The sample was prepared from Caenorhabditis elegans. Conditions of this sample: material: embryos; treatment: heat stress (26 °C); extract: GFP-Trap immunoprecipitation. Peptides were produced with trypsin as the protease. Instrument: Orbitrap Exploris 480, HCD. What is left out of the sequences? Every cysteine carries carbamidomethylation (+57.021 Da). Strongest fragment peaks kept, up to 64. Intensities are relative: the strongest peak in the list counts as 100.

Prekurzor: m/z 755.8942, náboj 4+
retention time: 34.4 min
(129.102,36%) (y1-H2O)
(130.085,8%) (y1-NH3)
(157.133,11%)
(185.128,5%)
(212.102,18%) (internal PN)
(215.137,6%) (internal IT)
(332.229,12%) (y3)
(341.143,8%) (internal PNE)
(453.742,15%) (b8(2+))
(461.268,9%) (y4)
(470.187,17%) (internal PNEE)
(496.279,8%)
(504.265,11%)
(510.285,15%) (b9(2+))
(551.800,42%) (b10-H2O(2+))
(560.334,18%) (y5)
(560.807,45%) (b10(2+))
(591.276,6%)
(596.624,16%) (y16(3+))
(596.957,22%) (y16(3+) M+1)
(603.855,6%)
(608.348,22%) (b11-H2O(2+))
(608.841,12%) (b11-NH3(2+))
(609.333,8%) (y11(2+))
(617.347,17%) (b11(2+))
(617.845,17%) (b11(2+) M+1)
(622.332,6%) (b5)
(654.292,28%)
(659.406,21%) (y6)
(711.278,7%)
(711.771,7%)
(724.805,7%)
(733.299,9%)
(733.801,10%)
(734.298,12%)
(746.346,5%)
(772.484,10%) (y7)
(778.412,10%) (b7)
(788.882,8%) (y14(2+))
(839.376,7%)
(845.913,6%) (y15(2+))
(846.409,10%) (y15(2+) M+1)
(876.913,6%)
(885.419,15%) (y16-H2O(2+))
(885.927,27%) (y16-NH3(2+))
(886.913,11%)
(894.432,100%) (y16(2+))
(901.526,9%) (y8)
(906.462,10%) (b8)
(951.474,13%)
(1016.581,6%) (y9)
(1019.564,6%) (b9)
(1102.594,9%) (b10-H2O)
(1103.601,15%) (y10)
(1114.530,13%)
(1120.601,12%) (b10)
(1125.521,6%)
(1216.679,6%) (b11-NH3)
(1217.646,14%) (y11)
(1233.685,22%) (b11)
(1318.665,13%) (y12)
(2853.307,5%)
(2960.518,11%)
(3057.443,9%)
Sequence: IKDQHGVQITIPNEETNSDEIVVEGKK
Assignment confidence: confident, 99%
Also possible: none in contention
Precursor mass error: +0.5 ppm
Matched intensity: 77%
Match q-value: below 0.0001
Protein: K Homology domain-containing protein (vgln-1, Q17832)
Species: Caenorhabditis elegans
Neutral mass: 3019.548 Da